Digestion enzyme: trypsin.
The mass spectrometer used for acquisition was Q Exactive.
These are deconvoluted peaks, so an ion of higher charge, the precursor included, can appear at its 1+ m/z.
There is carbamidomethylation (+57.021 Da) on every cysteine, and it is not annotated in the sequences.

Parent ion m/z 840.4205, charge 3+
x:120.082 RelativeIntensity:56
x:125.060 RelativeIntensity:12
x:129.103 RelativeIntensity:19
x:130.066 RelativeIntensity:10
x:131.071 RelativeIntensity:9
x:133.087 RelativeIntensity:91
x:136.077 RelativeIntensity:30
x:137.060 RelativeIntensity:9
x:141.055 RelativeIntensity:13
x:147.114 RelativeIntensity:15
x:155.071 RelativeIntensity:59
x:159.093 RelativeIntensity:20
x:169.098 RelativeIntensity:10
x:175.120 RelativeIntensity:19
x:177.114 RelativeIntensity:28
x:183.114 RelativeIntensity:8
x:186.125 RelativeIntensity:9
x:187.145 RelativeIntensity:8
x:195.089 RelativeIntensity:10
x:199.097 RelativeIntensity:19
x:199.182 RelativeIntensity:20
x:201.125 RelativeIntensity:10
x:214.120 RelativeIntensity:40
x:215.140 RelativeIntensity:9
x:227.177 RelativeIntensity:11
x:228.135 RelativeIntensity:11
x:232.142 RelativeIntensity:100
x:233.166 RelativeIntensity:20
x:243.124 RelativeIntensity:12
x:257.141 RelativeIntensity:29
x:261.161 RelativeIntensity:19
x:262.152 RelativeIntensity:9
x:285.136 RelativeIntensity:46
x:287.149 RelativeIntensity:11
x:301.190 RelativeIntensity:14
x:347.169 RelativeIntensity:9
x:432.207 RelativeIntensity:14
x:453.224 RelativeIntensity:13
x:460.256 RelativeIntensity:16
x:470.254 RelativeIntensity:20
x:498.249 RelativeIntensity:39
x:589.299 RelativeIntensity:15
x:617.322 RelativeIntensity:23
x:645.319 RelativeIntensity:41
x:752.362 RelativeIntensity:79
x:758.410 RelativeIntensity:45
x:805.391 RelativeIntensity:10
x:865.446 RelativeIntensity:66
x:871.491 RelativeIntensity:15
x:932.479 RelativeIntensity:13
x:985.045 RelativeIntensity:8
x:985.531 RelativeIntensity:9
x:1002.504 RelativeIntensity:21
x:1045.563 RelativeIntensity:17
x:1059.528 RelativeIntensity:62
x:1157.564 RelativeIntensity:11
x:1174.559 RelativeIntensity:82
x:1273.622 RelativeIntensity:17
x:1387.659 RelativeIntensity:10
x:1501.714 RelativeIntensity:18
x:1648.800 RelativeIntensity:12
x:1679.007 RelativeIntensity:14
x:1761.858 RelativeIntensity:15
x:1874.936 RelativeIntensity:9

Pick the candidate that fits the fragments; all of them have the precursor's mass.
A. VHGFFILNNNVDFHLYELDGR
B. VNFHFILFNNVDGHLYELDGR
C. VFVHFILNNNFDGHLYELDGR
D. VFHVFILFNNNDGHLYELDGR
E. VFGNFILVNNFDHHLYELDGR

Choice B, VNFHFILFNNVDGHLYELDGR. The number of matched b and y ions is 8 for A, 21 for B, 10 for C, 10 for D and 8 for E.

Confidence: 0.99
Marked peaks:
120.082 F immonium
136.077 Y immonium
175.120 y1
186.125 a2
195.089 GH internal
199.182 IL-CO internal
214.120 b2
227.177 IL internal
232.142 y2
233.166 FI-CO internal
257.141 FH-CO internal
261.161 FI internal
285.136 FH internal
347.169 y3
432.207 FHF internal
460.256 y4
470.254 a4
498.249 b4
589.299 y5
617.322 a5
645.319 b5
752.362 y6
758.410 b6
865.446 y7
871.491 b7
1002.504 y8
1059.528 y9
1174.559 y10
1273.622 y11
1387.659 y12
1501.714 y13
1648.800 y14
1761.858 y15
1874.936 y16